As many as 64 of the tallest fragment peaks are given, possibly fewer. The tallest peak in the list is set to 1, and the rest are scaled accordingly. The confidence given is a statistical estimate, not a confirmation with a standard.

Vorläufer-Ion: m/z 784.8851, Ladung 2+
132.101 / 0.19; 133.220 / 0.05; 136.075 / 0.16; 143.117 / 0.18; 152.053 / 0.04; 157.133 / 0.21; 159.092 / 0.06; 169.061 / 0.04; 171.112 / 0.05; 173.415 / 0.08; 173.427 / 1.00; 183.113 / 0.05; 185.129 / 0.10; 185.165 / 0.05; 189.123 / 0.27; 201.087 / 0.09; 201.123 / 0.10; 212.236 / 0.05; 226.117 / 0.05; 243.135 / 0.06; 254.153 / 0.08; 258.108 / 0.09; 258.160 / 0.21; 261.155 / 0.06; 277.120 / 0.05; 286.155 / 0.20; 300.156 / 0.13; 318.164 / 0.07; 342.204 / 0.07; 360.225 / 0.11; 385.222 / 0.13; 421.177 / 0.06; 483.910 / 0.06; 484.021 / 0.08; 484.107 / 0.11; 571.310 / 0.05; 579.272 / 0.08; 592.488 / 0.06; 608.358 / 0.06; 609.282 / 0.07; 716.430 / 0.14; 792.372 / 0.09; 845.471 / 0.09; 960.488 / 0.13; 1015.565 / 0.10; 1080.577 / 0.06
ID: WVVLEGFEYGAEGL
Estimated probability: 0.90
Chemical formula: C75H105N15O22; Calculated mass: 1567.7559 Da; Precursor error: -0.1 ppm; Measured neutral mass: 1567.756 Da; Residues whose order the peaks leave open: W1-V2, L4-E8, Y9-A11
Assigned peaks: y2 189.123 | a2 258.160 | b2 286.155 | y1 132.101 | imm Y 136.075 | b8 960.488 | y3-H2O 300.156 | b3 385.222 | internal-GAE 258.108 | y6 609.282 | y3 318.164 | imm W 159.092 | y2-H2O 171.112

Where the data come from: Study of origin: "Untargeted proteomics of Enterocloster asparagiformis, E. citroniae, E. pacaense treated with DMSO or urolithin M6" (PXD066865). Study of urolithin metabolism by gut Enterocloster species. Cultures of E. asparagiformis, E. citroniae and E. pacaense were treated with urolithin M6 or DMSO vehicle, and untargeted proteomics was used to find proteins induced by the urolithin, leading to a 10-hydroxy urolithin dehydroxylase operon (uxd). Sample conditions: material: cell lysate; treatment: vehicle (DMSO); time: 4 h. Digestion of the proteins employed trypsin. Note that the instrument was Orbitrap Fusion.